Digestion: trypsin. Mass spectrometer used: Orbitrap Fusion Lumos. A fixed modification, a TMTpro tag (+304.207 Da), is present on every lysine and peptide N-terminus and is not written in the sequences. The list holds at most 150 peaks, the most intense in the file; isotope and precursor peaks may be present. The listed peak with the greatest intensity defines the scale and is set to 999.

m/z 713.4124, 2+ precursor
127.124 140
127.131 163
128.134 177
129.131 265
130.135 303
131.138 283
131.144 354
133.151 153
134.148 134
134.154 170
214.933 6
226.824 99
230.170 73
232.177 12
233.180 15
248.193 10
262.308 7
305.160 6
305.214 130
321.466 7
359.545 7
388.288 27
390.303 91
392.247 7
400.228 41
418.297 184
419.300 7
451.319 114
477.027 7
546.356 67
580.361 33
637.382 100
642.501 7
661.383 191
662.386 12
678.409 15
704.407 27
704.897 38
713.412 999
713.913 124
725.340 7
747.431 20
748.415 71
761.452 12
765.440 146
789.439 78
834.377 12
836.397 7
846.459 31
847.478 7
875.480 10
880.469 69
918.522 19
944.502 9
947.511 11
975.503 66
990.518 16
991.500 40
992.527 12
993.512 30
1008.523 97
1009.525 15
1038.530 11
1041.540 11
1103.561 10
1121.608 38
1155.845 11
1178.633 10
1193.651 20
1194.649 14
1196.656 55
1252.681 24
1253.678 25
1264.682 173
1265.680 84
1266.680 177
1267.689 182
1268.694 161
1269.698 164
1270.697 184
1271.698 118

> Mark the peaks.
451.32 is y1 | 580.36 is y2 | 637.38 is y3 | 765.44 is y4 | 880.47 is y5 | 1008.52 is y6 | 418.30 is b1 | 546.36 is b2 | 661.38 is b3 | 789.44 is b4 | 846.46 is b5 | 975.50 is b6 | 747.43 is y4-H2O | 748.42 is y4-NH3 | 990.52 is y6-H2O | 991.50 is y6-NH3 | 390.30 is a1 | 947.51 is a6 | 704.41 is precursor-H2O²⁺ | 704.90 is precursor-NH3²⁺ | 713.41 is precursor²⁺ | 305.21 is cleaved tag | 127.12 is reporter | 127.13 is reporter | 128.13 is reporter | 129.13 is reporter | 130.14 is reporter | 131.14 is reporter | 131.14 is reporter | 133.15 is reporter | 134.15 is reporter | 134.15 is reporter | 419.30 is b1 isotope | 662.39 is b3 isotope | 713.91 is precursor²⁺ isotope | 1009.53 is y6 isotope

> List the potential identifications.
IQDQGEK
Confidence: confident, 99%
Other candidates: none in contention

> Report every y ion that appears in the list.
y1, y2, y3, y4, y5 and y6.

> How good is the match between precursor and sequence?
The computed m/z is 713.4133; the error is therefore -1.3 ppm.